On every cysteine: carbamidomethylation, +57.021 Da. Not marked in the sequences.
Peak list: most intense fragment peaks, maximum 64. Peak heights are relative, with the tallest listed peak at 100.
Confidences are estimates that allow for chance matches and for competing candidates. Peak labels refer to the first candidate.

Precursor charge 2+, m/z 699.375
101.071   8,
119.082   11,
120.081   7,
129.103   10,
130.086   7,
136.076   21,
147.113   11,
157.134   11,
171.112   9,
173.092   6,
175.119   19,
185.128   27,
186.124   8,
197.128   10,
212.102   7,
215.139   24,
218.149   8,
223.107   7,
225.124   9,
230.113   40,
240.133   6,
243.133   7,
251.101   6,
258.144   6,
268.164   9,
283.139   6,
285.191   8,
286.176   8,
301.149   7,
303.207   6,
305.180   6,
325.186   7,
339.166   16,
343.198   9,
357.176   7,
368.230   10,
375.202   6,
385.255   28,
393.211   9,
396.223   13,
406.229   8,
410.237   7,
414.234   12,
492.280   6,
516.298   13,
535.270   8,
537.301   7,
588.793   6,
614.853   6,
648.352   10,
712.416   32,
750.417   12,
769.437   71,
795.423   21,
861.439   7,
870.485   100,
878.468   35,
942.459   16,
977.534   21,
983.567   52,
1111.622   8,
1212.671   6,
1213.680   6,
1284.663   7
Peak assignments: {"878.468": "y8", "136.076": "Y immonium", "977.534": "y9", "750.417": "y7", "147.113": "y1", "129.103": "y1-H2O", "171.112": "b2", "101.071": "Q immonium", "218.149": "y2", "537.301": "y5", "130.086": "y1-NH3", "861.439": "b8", "1284.663": "y12", "120.081": "F immonium", "258.144": "b3", "240.133": "b3-H2O"}
Best candidate: LGSYVQNVFTAAK, probability 99%
PTMs: none
Chemical formula: C64H100N16O19
Share of listed intensity explained: 20%
Cleavages seen: 9 of 12
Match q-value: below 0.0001
Organism: Mus musculus
Stretches of unproven order: N7-V8, F9-A11
Probably mixed in: LATQLTGPVMPIR, charge 2, m/z 698.90; its peaks: y1 175.119, b2 185.128, b3 286.176, y3 385.255, b4 414.234, y4 516.298, y6 712.416, y7 769.437, y8 870.485, y9 983.567, y10 1111.622, y11 1212.671

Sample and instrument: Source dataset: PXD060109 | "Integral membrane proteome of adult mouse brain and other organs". Sample species: Mus musculus. Recorded for this sample: genotype: wild type; material: intestine; extract: integral membrane fraction (carbonate-extracted); time: adult. Enzymatic digestion was performed using trypsin.